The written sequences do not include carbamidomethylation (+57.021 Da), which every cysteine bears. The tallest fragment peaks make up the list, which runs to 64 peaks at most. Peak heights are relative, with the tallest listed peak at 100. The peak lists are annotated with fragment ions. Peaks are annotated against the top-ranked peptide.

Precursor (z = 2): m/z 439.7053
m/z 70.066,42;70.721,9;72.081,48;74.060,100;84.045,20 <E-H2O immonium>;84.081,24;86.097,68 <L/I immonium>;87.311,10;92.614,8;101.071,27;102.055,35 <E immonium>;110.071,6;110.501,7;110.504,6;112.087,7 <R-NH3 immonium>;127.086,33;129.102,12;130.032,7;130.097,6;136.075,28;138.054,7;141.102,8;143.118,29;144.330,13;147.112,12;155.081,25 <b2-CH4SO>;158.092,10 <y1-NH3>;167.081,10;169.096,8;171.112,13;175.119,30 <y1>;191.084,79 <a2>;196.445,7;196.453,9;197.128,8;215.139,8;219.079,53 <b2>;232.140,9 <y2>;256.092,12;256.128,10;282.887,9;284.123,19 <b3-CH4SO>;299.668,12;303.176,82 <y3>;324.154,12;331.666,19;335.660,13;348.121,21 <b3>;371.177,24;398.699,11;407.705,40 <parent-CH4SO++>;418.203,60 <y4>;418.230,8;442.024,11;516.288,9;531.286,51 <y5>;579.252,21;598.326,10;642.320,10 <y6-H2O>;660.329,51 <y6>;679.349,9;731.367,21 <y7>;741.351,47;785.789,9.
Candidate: M[+15.9949]AEIDAGR (confidence 99%)
Modifications: oxidation on M1 | Theoretical neutral mass: 877.3964 Da | From protein: Lysozyme g (LOC115582423, A0A671VPZ8) | Position in protein: 23-30 | Organism: Sparus aurata | Observed mass: 877.396 Da

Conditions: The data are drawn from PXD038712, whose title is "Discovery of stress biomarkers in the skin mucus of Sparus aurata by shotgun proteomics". This sample is of Sparus aurata origin. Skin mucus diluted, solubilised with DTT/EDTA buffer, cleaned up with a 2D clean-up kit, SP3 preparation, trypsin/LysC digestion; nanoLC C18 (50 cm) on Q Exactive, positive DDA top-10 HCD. Conditions of this sample: material: skin mucus; treatment: hypoxia. Enzyme used for proteolysis: trypsin. Acquisition instrument: Q Exactive.